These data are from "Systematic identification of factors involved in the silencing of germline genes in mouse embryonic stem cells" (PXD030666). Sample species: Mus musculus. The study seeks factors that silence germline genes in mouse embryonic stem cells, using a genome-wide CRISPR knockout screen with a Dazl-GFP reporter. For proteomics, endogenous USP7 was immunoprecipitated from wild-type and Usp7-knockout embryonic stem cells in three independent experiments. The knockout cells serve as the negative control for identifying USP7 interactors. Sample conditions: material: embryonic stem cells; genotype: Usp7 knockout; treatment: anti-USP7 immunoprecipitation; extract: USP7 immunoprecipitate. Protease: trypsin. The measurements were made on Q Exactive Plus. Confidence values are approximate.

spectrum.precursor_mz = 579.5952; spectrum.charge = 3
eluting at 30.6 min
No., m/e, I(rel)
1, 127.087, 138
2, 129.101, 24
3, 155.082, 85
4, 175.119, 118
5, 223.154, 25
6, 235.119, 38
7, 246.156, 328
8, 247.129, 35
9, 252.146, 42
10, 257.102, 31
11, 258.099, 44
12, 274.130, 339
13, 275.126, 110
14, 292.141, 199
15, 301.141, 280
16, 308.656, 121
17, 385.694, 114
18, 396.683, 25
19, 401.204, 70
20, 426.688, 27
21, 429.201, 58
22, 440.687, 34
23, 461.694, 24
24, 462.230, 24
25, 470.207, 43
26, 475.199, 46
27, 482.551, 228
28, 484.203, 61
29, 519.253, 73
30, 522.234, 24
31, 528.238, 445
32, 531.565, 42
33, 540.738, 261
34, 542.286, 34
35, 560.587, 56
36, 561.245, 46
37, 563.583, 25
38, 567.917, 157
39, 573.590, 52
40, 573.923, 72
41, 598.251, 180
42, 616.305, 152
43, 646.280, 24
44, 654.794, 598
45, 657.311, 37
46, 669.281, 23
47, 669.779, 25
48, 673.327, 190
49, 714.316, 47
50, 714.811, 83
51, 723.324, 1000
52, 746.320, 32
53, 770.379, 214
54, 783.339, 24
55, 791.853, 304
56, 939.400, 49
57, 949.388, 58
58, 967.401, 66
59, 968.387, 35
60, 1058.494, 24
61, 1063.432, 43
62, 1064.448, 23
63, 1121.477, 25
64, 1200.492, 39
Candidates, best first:
1. GPHHLDNSSPGPGSEAR and a sodium ion in place of a proton (+21.982 Da), position not fixed by the fragments | fairly confident
Taxon: Mus musculus
Measured neutral mass: 1735.764 Da
Assignments:
- 127.09: a2
- 155.08: b2
- 175.12: y1
- 235.12: int. PH
- 246.16: y2
- 247.13: int. HH-CO
- 274.13: b3-H2O
- 275.13: int. HH
- 292.14: b3
- 308.66: y6^2+
- 385.69: y8^2+
- 401.20: a4
- 429.20: b4
- 440.69: b8^2+
- 462.23: y4
- 475.20: b9-H2O^2+
- 482.55: y14^3+
- 484.20: b9^2+
- 519.25: y5
- 528.24: y15^3+
- 542.29: b5
- 560.59: y16^3+
- 561.25: b11^2+
- 573.59: precursor-H2O^3+
- 573.92: precursor-NH3^3+
- 598.25: y12^2+
- 616.31: y6
- 646.28: y13-NH3^2+
- 654.79: y13^2+
- 673.33: y7
- 714.32: y14-H2O^2+
- 714.81: y14-NH3^2+
- 723.32: y14^2+
- 746.32: b15^2+
- 770.38: y8
- 783.34: y15-NH3^2+
- 791.85: y15^2+
- 939.40: a9
- 949.39: b9-H2O
- 967.40: b9
- 1058.49: y11
- 1064.45: b10
- 1121.48: b11